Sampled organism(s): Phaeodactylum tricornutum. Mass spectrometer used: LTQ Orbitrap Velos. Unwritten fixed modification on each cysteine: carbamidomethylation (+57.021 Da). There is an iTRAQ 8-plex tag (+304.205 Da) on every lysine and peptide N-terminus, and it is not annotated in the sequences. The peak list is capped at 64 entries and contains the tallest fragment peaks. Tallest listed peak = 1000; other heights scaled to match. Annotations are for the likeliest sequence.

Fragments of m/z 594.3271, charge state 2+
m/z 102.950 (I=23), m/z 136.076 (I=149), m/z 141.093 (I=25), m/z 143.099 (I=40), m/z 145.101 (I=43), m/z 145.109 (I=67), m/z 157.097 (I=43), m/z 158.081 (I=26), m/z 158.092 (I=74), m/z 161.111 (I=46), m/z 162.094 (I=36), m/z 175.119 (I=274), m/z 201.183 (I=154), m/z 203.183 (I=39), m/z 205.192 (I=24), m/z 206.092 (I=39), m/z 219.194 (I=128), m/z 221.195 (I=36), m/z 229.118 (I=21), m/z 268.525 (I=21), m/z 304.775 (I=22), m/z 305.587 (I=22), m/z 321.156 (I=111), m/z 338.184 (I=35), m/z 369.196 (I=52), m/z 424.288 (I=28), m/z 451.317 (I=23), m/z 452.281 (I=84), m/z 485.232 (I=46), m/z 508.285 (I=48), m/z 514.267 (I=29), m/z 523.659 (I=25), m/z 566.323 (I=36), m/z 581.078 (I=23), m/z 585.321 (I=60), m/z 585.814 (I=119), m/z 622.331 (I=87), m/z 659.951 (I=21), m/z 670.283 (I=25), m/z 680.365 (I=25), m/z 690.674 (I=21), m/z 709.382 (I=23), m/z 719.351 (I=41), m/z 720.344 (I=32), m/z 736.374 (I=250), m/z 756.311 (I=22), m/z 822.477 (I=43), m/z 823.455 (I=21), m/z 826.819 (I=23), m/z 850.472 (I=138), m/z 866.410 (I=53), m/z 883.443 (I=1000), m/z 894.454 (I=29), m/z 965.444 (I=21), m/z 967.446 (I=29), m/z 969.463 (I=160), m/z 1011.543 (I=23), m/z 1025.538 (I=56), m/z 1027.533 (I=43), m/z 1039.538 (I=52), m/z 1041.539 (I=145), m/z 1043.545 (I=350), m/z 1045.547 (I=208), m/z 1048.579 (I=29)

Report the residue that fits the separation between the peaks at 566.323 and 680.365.
With a residue mass of 114.043, asparagine (N) matches the gap of 114.042.

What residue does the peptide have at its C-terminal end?
Residue: arginine (R).

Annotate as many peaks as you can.
136.08 -> imm Y, 158.09 -> y(1)-NH3, 175.12 -> y(1), 321.16 -> y(2)-NH3, 338.18 -> y(2), 424.29 -> a(1), 452.28 -> b(1), 508.29 -> y(4), 566.32 -> b(2), 585.32 -> parent-H2O 2+, 585.81 -> parent-NH3 2+, 622.33 -> y(5), 680.37 -> b(3), 736.37 -> y(6), 822.48 -> a(5), 850.47 -> b(5)

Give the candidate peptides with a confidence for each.
- FNNGLYR 0.99

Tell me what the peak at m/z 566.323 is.
The peak at m/z 566.323 is b(2): the first 2 residues (FN), charge 1+.